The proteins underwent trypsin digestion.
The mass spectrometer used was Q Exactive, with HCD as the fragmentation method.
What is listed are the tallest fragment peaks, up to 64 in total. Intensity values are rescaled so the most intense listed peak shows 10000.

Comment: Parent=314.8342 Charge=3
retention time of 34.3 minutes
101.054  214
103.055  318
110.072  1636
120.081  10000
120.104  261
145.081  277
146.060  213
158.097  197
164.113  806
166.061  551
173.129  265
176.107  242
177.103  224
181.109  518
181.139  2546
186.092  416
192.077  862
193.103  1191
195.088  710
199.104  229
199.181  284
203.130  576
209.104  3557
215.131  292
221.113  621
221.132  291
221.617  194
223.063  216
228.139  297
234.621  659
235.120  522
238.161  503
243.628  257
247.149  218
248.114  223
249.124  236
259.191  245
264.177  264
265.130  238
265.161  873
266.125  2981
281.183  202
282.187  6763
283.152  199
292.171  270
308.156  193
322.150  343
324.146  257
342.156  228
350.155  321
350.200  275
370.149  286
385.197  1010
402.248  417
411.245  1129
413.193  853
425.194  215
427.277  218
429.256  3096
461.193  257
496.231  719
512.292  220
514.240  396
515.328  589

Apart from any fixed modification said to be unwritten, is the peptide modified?
Yes, it bears a heavy SILAC label on R8.

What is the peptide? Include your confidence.
AHGFTFTR[Label:13C(6)]
Estimated probability: 0.99
Not ruled out: n/a

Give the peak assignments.
imm(H) at 110.072 | imm(F) at 120.081 | y1-NH3 at 164.113 | a2 at 181.109 | y1 at 181.139 | int HG at 195.088 | b2 at 209.104 | y3++ at 215.131 | b3-H2O at 248.114 | int FT at 249.124 | y2-H2O at 264.177 | y2-NH3 at 265.161 | b3 at 266.125 | y2 at 282.187 | b6-H2O++ at 322.150 | int HGF at 342.156 | a4 at 385.197 | y3-H2O at 411.245 | b4 at 413.193 | y3 at 429.256 | b5-H2O at 496.231 | y4-H2O at 512.292 | b5 at 514.240

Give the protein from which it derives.
Pyruvate dehydrogenase E1 component subunit alpha, somatic form, mitochondrial (PDHA1, P08559), residues 120 to 127.

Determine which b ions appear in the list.
b2, b3, b4 and b5.

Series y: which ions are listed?
y1, y2 and y3.